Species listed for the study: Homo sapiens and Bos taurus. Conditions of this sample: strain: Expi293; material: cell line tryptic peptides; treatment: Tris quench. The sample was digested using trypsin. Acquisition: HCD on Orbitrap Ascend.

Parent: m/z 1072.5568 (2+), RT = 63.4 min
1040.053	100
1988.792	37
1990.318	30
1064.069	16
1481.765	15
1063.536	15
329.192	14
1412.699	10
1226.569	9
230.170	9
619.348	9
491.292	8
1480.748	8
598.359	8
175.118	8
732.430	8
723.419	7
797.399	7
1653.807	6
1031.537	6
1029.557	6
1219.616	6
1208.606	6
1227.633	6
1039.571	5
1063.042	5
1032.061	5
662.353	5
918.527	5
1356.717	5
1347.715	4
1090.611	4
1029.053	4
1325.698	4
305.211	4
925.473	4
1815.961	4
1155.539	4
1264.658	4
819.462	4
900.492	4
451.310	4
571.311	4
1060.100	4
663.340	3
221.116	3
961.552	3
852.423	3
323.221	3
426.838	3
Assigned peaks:
175.118 y(1)
329.192 y(3)
571.311 y(5)
797.399 y(7)
925.473 y(8)
1155.539 y(10)
1226.569 y(11)
663.340 y(12)++
1412.699 y(13)
1653.807 y(15)
491.292 b(1)
619.348 b(2)
732.430 b(3)
819.462 b(4)
918.527 b(5)
1090.611 b(7)
1347.715 b(9)
1815.961 b(13)
1208.606 y(11)-H2O
1063.536 p-H2O++
1064.069 p-NH3++
305.211 intact tag
Matches:
1) [+304.2071]-WQLSVATEQPELEGPR, 99%
Modifications: a TMTpro tag on the N-terminus; Elemental formula: C89[13C]7H151N23[15N]2O30; Precursor mass error: -11.4 ppm; Share of listed intensity explained: 34%; Residues whose order the peaks leave open: P10-E11, L12-E13, G14-P15